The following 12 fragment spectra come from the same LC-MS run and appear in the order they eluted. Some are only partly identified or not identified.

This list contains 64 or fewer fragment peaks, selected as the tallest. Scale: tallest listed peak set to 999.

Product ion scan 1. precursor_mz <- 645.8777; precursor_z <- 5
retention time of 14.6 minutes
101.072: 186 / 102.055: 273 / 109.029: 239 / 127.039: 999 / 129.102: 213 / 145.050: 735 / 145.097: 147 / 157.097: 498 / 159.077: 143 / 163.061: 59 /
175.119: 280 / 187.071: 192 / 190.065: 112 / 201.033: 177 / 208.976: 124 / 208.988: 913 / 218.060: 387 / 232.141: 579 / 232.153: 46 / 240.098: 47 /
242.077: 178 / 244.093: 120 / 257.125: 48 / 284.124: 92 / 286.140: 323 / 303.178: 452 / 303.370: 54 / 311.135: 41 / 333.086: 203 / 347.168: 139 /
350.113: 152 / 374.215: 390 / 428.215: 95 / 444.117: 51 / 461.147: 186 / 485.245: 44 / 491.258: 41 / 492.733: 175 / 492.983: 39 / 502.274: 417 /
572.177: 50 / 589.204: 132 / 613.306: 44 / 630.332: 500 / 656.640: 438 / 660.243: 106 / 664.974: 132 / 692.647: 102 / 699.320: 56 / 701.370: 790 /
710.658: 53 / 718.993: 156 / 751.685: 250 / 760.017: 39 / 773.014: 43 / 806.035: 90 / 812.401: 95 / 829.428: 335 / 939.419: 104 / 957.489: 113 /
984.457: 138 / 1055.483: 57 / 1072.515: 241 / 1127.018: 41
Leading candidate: not identified

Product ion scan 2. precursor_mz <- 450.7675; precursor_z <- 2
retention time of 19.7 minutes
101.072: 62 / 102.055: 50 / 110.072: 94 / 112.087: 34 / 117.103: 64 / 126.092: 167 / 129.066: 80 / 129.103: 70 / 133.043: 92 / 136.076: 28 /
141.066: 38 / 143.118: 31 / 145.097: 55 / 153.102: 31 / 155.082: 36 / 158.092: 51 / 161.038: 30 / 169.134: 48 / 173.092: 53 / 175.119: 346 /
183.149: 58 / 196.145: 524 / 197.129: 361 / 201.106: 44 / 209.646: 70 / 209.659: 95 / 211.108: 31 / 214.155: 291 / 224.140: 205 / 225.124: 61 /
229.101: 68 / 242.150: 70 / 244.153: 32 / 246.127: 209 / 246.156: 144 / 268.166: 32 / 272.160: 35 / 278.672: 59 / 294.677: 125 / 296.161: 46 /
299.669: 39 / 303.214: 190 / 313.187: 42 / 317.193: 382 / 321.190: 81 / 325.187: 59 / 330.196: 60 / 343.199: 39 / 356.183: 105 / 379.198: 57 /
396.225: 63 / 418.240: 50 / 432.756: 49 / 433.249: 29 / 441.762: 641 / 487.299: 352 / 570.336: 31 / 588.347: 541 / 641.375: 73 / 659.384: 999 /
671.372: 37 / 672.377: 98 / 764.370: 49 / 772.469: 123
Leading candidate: GALATALAGR (confidence 0.75)
Peaks accounted for: a2 (101.07); imm(R-NH3) (112.09); b2 (129.07); internal AT-CO (145.10); internal AT-H2O (155.08); y1-NH3 (158.09); internal AT (173.09); y1 (175.12); a3 (214.16); b3-H2O (224.14); b3 (242.15); y5++ (244.15); y6++ (294.68); b4 (313.19); y7-H2O++ (321.19); y7++ (330.20); b5-H2O (396.23); prec-H2O++ (441.76); y5 (487.30); y6-H2O (570.34); y6 (588.35); y7-H2O (641.38); y7 (659.38); y8 (772.47)

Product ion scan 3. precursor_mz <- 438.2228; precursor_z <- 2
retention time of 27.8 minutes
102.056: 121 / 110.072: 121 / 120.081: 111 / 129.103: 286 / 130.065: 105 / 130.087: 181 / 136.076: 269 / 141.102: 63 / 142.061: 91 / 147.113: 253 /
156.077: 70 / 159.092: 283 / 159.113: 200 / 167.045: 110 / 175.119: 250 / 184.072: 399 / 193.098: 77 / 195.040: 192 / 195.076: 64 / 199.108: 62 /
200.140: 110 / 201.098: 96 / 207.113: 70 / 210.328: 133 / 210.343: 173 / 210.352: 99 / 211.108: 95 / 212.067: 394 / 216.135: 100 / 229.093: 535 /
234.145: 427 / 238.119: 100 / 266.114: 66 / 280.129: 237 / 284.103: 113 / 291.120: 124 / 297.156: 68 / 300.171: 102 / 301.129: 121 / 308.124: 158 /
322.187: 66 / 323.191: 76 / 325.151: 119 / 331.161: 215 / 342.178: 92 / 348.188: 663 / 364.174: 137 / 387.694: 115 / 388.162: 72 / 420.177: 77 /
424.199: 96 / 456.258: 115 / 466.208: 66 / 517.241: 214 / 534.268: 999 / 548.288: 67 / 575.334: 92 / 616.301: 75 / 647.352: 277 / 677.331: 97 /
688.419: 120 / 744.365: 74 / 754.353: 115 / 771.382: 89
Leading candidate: NGGLWNSK (confidence 0.35); or NGGWLNSK (confidence 0.15)
The peaks leave doubt about the order of one residue pair.
Peaks accounted for for the leading candidate: y1-H2O (129.10); y1-NH3 (130.09); y1 (147.11); imm(W) (159.09); a3 (201.10); b3-NH3 (212.07); y2-H2O (216.14); b3 (229.09); y2 (234.15); internal LW (300.17); internal WN (301.13); b4-NH3 (325.15); y3-NH3 (331.16); b4 (342.18); y3 (348.19); internal WNS (388.16); y4-NH3 (517.24); y4 (534.27); y5 (647.35); y7-NH3 (744.37)

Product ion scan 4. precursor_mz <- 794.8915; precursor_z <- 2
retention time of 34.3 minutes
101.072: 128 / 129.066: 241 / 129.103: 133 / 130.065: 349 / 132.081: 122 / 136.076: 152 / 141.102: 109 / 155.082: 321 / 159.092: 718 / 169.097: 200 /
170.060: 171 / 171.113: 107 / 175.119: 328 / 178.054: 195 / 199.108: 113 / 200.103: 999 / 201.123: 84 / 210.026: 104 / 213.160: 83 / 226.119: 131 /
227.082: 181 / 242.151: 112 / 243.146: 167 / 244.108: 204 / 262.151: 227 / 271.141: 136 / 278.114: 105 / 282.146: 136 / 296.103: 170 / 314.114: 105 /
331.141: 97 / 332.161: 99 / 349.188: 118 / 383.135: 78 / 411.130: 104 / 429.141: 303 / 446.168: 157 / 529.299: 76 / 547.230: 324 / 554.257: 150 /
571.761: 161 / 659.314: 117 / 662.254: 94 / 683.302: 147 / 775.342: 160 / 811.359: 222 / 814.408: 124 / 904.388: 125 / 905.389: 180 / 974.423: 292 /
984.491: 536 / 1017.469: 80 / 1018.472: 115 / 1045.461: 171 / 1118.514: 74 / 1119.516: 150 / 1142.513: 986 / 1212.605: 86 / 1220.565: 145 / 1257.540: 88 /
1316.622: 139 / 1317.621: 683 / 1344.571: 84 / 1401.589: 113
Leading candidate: YGGVEVPESPYHVR (confidence 0.50)
Peaks accounted for: imm(Y) (136.08); y1 (175.12); b3 (278.11); y8 (984.49); y10 (1212.61)

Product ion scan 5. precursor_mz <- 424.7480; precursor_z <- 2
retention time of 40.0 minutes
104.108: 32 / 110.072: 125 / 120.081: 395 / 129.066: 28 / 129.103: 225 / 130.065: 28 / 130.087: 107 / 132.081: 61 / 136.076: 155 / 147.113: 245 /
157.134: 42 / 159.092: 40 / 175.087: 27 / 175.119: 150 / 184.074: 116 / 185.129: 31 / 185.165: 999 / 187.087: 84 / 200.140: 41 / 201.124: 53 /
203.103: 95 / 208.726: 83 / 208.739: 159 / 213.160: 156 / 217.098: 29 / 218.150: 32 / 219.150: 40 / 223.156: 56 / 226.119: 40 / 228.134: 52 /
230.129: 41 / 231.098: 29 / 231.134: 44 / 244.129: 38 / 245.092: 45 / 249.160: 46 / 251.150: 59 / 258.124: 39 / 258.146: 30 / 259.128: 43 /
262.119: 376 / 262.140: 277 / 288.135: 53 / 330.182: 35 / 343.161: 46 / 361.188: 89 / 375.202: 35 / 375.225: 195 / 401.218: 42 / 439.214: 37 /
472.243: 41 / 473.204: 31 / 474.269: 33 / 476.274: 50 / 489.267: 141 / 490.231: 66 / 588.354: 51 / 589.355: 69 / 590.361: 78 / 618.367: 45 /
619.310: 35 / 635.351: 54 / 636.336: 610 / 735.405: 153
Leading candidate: LVFNLDK (confidence 0.95)
Peaks accounted for: imm(F) (120.08); y1-H2O (129.10); y1-NH3 (130.09); y1 (147.11); a2 (185.17); internal NL-CO (200.14); b2 (213.16); internal NL (228.13); y2-H2O (244.13); internal FN (262.12); y2 (262.14); internal NLD (343.16); internal VFN (361.19); internal FNL (375.20); y3 (375.23); y4-NH3 (472.24); b4 (474.27); y4 (489.27); internal FNLD (490.23); y5-NH3 (619.31); y5 (636.34); y6 (735.41)

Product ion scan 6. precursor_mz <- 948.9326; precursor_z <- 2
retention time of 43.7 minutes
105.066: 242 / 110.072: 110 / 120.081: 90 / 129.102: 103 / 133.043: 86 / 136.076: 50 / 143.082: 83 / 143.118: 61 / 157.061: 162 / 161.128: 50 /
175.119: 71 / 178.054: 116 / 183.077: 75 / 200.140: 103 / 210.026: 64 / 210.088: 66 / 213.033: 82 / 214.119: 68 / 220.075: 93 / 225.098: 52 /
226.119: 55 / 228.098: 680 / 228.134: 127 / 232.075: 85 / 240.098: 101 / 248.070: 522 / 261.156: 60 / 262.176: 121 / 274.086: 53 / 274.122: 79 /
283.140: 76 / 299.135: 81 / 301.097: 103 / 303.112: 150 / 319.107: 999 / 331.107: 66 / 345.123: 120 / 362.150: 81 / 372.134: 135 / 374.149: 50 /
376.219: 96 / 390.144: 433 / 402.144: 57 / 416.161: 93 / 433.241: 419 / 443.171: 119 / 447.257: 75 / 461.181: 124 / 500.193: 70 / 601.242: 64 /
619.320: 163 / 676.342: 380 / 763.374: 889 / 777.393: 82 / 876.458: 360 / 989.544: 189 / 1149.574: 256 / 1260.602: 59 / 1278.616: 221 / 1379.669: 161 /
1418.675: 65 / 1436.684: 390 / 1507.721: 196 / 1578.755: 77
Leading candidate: no confident match

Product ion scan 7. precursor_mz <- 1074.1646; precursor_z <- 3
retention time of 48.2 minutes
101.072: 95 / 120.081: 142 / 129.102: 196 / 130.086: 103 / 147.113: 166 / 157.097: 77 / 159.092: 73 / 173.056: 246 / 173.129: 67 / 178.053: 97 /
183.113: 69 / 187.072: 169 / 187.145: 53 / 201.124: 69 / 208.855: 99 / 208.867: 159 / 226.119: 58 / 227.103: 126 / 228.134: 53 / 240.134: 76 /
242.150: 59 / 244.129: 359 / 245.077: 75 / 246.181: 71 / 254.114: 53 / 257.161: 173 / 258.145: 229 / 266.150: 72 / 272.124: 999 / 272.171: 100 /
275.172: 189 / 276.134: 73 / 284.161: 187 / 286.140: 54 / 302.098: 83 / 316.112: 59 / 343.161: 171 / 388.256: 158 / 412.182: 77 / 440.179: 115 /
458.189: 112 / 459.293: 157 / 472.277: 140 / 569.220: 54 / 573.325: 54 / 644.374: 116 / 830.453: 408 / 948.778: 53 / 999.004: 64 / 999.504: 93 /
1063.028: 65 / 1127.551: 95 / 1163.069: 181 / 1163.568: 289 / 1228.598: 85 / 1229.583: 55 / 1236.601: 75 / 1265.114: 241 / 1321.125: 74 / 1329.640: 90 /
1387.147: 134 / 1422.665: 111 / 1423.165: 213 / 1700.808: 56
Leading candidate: not identified

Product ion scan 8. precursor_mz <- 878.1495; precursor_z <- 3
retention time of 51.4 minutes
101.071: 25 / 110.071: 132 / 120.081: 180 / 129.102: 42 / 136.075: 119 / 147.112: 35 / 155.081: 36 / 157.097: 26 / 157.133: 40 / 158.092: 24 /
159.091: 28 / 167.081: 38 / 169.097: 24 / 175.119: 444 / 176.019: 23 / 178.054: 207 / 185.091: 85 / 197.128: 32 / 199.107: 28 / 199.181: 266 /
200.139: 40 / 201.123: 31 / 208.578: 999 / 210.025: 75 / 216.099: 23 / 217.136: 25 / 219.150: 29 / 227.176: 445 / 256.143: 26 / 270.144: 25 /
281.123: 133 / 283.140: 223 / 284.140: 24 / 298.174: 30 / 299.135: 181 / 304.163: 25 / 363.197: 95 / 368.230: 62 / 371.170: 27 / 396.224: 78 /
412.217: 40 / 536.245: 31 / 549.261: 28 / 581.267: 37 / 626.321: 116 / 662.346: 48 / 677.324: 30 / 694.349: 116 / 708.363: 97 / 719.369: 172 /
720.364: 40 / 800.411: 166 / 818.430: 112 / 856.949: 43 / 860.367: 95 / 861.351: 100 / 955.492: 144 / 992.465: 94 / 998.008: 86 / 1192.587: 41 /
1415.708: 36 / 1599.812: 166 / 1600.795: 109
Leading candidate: none found

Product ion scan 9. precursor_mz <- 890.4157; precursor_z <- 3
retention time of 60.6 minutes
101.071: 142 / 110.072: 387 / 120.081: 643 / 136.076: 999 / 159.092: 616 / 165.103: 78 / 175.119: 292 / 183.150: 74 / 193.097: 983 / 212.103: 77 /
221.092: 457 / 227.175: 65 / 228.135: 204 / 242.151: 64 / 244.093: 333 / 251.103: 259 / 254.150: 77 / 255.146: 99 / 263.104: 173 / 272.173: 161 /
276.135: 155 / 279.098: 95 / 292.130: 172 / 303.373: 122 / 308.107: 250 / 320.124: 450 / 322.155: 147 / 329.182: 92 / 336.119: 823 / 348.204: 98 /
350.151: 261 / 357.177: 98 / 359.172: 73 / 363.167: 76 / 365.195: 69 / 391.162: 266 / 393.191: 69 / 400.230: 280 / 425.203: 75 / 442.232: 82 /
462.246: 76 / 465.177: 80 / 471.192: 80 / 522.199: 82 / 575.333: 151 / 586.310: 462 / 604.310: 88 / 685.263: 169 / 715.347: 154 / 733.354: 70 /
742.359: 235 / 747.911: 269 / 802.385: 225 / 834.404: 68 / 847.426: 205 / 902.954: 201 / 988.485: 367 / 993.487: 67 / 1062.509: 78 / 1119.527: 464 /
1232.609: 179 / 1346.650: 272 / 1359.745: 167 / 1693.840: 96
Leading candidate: no reliable match

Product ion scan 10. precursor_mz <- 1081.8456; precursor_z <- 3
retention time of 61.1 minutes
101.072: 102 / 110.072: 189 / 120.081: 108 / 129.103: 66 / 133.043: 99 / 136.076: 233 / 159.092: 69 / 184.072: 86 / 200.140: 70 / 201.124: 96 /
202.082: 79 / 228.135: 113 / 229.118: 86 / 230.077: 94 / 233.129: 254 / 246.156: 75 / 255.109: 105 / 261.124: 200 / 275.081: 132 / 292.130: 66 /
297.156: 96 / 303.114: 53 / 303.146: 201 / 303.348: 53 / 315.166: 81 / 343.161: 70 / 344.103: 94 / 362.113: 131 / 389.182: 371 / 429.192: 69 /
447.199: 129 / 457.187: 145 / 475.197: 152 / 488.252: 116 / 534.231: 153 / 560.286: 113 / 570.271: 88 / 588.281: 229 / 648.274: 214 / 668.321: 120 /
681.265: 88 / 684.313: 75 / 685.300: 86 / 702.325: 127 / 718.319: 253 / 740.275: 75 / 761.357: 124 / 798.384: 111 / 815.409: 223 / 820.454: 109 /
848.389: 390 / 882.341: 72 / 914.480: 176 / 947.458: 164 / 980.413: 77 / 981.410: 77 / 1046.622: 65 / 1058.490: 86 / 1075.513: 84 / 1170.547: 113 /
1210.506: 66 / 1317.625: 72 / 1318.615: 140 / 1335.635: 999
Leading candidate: LLPPGQEVIVPDDAEETVMTEFDPEMDAR (confidence 0.60)
Peaks accounted for: imm(Q) (101.07); imm(F) (120.08); y2 (246.16); y4-NH3 (475.20); y6 (718.32); y8 (980.41); y8 M+1 (981.41); b10 (1046.62); y10 (1210.51)

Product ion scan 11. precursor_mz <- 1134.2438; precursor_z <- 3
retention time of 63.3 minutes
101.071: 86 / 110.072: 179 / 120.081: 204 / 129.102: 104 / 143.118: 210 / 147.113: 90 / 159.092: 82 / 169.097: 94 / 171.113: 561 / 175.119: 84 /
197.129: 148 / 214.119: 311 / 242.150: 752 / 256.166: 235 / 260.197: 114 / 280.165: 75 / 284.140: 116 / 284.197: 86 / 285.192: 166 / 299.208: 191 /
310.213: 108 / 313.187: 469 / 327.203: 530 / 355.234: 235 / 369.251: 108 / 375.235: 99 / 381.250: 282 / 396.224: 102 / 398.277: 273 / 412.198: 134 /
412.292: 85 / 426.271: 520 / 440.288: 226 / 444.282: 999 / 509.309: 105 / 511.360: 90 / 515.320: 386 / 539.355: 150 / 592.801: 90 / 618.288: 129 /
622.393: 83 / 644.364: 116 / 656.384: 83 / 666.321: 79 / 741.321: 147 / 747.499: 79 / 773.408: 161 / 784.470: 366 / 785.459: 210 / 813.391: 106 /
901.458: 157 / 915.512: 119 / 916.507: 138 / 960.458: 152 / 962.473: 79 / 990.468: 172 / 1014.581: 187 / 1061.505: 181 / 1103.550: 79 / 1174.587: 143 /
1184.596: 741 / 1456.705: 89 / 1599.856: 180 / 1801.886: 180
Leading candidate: not identified

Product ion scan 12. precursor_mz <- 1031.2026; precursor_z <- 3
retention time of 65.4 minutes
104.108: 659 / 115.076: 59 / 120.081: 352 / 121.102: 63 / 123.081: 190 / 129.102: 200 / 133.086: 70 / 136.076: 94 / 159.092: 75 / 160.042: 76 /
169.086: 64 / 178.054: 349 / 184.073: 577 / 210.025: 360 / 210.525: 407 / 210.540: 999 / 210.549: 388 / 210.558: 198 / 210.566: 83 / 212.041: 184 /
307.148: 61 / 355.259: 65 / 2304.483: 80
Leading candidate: unassigned

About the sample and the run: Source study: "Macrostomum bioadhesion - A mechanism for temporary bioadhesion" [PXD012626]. The biological material was derived from Macrostomum lignano. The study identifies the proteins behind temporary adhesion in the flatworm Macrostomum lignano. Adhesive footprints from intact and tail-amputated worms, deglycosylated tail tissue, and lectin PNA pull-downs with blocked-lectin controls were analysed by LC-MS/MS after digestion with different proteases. Experimental condition: strain: DV1; material: tail tissue; extract: deglycosylated. Cleavage enzyme: trypsin. Spectra were recorded on Q Exactive using HCD fragmentation.